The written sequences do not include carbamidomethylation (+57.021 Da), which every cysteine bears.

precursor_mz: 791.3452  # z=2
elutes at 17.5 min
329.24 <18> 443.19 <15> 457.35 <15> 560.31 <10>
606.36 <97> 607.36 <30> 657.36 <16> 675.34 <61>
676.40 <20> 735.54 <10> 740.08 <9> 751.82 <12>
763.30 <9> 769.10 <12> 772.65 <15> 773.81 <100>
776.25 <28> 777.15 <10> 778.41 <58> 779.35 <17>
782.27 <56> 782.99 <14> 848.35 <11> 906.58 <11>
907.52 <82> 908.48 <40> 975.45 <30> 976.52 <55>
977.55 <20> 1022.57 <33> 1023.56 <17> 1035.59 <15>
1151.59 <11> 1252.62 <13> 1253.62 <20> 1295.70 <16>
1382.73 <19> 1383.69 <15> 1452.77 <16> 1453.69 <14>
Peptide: KASGSEN[Deamidated]EGDYNPGR
Match probability: 99%
PTMs: deamidation on N7
Formula: C63H96N20O28
Explained intensity: 68%
Bonds covered: 9 of 14
Protein: DNA topoisomerase 2-beta (TOP2B, Q02880)
Protein positions: 1548-1562
Species: Homo sapiens
Order not shown by the fragments: K1-A2, G4-S5, G9-D10, P13-R15
Explained peaks: 329.24 is y_3; 443.19 is y_4; 560.31 is b_6; 606.36 is y_5; 607.36 is y_5 isotope; 657.36 is b_7-H2O; 675.34 is b_7; 676.40 is b_7 isotope; 778.41 is y_7; 779.35 is y_7 isotope; 782.27 is precursor-H2O++; 907.52 is y_8; 908.48 is y_8 isotope; 976.52 is b_10; 977.55 is b_10 isotope; 1022.57 is y_9; 1023.56 is y_9 isotope; 1151.59 is y_10; 1253.62 is b_12; 1295.70 is y_12; 1382.73 is y_13; 1383.69 is y_13 isotope

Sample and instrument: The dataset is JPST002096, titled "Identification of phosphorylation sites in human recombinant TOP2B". Sample organism: Homo sapiens. In vitro kinase assay, SDS-PAGE, TOP2B band excised; in-gel reduction (TCEP), alkylation (iodoacetamide), trypsin digestion; nano C18 LC, 60 min gradient; LTQ-Orbitrap Velos Pro, positive mode, top-10 data-dependent CID; Mascot phosphosite search. Protease used: trypsin. These are CID spectra. Fragment tolerance: 0.5 m/z.